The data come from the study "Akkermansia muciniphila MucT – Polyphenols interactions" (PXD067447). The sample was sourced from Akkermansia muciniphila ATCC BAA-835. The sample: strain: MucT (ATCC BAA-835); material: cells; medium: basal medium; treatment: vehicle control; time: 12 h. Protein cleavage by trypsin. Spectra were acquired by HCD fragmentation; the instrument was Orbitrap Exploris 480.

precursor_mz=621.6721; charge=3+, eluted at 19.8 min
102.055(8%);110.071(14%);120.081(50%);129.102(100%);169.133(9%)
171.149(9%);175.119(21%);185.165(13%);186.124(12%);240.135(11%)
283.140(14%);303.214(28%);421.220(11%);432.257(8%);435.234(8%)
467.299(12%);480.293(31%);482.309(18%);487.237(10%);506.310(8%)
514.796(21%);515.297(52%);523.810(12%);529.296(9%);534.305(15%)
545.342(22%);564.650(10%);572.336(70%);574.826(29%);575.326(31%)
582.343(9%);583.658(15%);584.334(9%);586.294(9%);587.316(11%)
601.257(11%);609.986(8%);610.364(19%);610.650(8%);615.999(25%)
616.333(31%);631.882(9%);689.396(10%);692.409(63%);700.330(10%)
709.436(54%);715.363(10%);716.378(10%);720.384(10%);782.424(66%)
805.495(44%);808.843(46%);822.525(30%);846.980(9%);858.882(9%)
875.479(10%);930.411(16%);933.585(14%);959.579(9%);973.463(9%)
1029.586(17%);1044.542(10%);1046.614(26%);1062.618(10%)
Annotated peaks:
175.119,y1 +R
303.214,y2 +K
432.257,y3 +E
545.342,y4 +L
692.409,y5 +F
805.495,y6 +I
933.585,y7 +K
467.299,y7++
1062.618,y8 +E
582.343,y9++ +T
631.882,y10++ +V
689.396,y11++ +D
782.424,y13++ +GE
564.650,y14+++ +K
583.658,y15+++ +G
601.257,b6
700.330,b7 +V
930.411,b9 +TE
586.294,b11++ +KI
716.378,b13++ +FL
283.140,b3-NH3
615.999,precursor-NH3+++
102.055,imm. E
120.081,imm. F
616.333,precursor-NH3+++ isotope
Best hit: NGKGEDVTEKIFLEKR (99%)
Modified residues: none | Theoretical neutral mass: 1861.9898 Da | Intensity explained: 40% | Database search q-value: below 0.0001 | From protein: Multifunctional fusion protein (secD, B2UL50) | Protein positions: 188-203 | Protein's organism: Akkermansia muciniphila